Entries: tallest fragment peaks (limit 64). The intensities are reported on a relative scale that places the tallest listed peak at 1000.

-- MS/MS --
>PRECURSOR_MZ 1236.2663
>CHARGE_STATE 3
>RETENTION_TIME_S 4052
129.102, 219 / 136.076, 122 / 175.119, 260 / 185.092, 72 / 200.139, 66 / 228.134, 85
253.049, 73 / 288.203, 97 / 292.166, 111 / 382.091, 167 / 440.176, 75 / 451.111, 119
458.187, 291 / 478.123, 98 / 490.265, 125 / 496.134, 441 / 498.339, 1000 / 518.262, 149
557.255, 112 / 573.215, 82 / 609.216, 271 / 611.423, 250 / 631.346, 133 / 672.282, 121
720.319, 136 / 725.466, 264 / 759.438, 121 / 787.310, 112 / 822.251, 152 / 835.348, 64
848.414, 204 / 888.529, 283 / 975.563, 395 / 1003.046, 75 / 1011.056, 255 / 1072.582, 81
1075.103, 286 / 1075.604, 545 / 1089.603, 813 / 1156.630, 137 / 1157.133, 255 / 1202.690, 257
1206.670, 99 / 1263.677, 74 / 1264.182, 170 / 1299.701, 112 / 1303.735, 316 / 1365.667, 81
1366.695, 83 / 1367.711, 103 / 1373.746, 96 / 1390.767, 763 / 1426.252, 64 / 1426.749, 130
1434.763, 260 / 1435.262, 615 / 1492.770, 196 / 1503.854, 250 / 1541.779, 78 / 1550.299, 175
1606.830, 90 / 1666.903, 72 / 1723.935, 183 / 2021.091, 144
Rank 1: C[Trioxidation]TENLDDPSSADVYKPSLGYISTLNSYNLPILR (prob. 0.85)
Chemical formula: C161H252N40O58S
Calculated monoisotopic mass: 3705.7720 Da
Mass error: +1.4 ppm
Explained intensity: 81%
Measured neutral mass: 3705.777 Da
Fragment assignments:
| m/z | ion |
|---|---|
| 175.119 | y(1) |
| 288.203 | y(2) |
| 498.339 | y(4) |
| 611.423 | y(5) |
| 725.466 | y(6) |
| 888.529 | y(7) |
| 975.563 | y(8) |
| 1089.603 | y(9) |
| 1202.690 | y(10) |
| 1303.735 | y(11) |
| 1390.767 | y(12) |
| 1503.854 | y(13) |
| 1666.903 | y(14) |
| 1723.935 | y(15) |
| 2021.091 | y(18) |
| 1011.056 | y(18)(2+) |
| 1075.103 | y(19)(2+) |
| 1156.630 | y(20)(2+) |
| 1263.677 | y(22)(2+) |
| 1434.763 | y(26)(2+) |
| 253.049 | b(2) |
| 382.091 | b(3) |
| 496.134 | b(4) |
| 609.216 | b(5) |
| 1072.582 | y(9)-17 |
| 1373.746 | y(12)-17 |
| 1426.252 | y(26)-17(2+) |
| 478.123 | b(4)-18 |
| 822.251 | b(7)-17 |
| 185.092 | int(PS) |
| 200.139 | int(NL-28) |
| 228.134 | int(NL) |
| 292.166 | int(YK) |
| 458.187 | int(NLDD) |
| 518.262 | int(PSLGY) |
| 557.255 | int(PSSADV) |
| 631.346 | int(PSLGYI) |
| 136.076 | immonium Y |
| 1075.604 | y(19)(2+) 13C |
| 1157.133 | y(20)(2+) 13C |
| 1264.182 | y(22)(2+) 13C |
| 1426.749 | y(26)-17(2+) 13C |
| 1435.262 | y(26)(2+) 13C |

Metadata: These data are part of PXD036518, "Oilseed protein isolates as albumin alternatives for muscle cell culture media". Recorded for this sample: organism: Brassica napus; material: rapeseed protein isolate; extract: alkaline extraction, acid precipitation, soluble at pH 7.2, ultrafiltration 3 kDa. The peptides come from proteins digested with trypsin. Recorded with HCD fragmentation (instrument: Orbitrap Exploris 480).